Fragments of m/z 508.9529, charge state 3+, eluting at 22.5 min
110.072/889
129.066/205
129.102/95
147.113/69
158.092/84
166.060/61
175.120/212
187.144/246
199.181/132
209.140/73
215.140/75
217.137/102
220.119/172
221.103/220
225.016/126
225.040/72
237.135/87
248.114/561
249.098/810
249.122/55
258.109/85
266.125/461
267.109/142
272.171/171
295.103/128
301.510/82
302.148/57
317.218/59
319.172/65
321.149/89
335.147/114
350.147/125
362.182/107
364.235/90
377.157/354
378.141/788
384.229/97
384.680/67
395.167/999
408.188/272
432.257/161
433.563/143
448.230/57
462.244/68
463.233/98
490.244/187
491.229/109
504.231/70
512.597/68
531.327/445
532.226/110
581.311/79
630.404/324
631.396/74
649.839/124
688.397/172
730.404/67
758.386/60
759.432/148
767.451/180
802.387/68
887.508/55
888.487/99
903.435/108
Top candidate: LLHEAGHHVVISGR 0.99
Mods: none | Precursor neutral mass: 1523.837 Da | Stretches of unproven order: E4-H7, S12-G13
Matched peaks: 110.072 -> imm H, 158.092 -> y1-NH3, 175.120 -> y1, 199.181 -> a2, 258.109 -> int EAG, 266.125 -> int AGH, 302.148 -> y3-NH3, 319.172 -> y3, 364.235 -> b3, 384.229 -> y7²⁺, 395.167 -> int HEAG, 432.257 -> y4, 433.563 -> y12³⁺, 448.230 -> b8²⁺, 531.327 -> y5, 581.311 -> y11²⁺, 649.839 -> y12²⁺, 730.404 -> a7, 758.386 -> b7, 767.451 -> y7

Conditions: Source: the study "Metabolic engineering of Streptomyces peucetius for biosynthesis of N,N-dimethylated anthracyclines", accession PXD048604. This one is from Streptomyces peucetius subsp. caesius. The proteins had been digested by trypsin. These are HCD spectra acquired on Q Exactive HF.